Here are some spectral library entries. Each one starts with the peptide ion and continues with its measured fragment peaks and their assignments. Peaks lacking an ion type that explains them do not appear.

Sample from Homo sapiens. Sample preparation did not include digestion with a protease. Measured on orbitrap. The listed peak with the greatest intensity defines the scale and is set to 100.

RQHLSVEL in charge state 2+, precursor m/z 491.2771
110.071 14 imm. H
132.102 11 y1
159.113 13 int. SV-CO
173.128 5 int. LS-CO
187.108 8 int. SV
201.123 7 int. LS
229.118 5 int. VE
243.134 28 y2-H2O
285.167 7 b2
352.204 5 b6-H2O++
361.209 6 b6++
394.231 7 a3
405.199 4 b3-NH3
422.226 50 b3
507.316 11 a4
535.310 32 b4
594.347 16 a5
604.331 100 b5-H2O
622.342 95 b5
693.415 46 a6
721.409 12 b6
822.458 9 a7
850.454 7 b7
Match confidence: firm, 99%

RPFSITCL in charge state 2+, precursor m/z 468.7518
112.087 4 imm. R-NH3
120.081 20 imm. F
132.102 90 y1
177.069 18 int. TC-CO
187.053 10 int. TC-H2O
205.064 15 int. TC
235.111 39 y2
237.135 9 b2-NH3
254.161 7 b2
332.161 4 int. PFS
351.700 6 b6++
401.230 9 b3
460.266 17 a4
488.261 84 b4
573.350 100 a5
583.336 4 b5-H2O
601.345 50 b5
674.397 51 a6
684.383 55 b6-H2O
702.392 27 b6
777.407 74 a7
805.402 19 b7
Match confidence: firm, 99%